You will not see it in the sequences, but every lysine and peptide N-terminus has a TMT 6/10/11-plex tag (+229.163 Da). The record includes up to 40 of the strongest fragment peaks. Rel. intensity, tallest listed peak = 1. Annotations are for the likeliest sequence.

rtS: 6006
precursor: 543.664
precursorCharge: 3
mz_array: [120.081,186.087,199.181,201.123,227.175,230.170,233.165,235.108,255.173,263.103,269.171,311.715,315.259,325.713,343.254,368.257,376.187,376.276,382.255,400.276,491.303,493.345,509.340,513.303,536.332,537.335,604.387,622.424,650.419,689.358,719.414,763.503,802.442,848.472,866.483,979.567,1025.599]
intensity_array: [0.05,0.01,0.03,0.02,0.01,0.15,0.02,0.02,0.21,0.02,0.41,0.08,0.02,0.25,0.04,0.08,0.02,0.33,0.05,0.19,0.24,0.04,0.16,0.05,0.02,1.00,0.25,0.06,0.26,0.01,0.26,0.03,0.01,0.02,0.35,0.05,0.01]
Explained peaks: 537.34 b3+, 269.17 b3++, 866.48 y5+, 376.28 y1+, 650.42 b4+, 719.41 y4+, 325.71 b4++, 604.39 y3+, 491.30 y2+, 400.28 b2+, 509.34 a3+, 230.17 tag ion, 622.42 a4+, 979.57 y6+, 513.30 b7++, 120.08 imm. F, 382.26 b5++, 343.25 b1+, 763.50 b5+, 199.18 internal LI-CO, 263.10 internal FD, 315.26 a1+, 376.19 internal IFD, 848.47 y5-H2O+, 235.11 internal FD-CO, 1025.60 b7+, 227.18 internal LI
Assignment: LGHLIFDLDK (99%)
Modified residues: only the fixed ones
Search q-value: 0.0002
From protein: Small ribosomal subunit protein uS2m (mRpS2, Q8MSS7)
Location: 90-99
Observed mass: 1627.970 Da
Order taken from the database: none

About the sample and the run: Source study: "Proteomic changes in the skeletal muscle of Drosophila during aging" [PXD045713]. organism=Drosophila melanogaster. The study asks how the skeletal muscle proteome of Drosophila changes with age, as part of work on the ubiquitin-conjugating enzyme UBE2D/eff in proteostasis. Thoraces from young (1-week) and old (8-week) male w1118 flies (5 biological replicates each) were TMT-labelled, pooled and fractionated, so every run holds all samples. Conditions of this sample: run type: fraction series; strain: w1118; material: thorax (skeletal muscle), male; mixed conditions: age 1 week and 8 weeks; fraction: 11. The protein sample was treated with trypsin for digestion. Tandem mass spectra were obtained on Orbitrap Fusion by means of HCD fragmentation.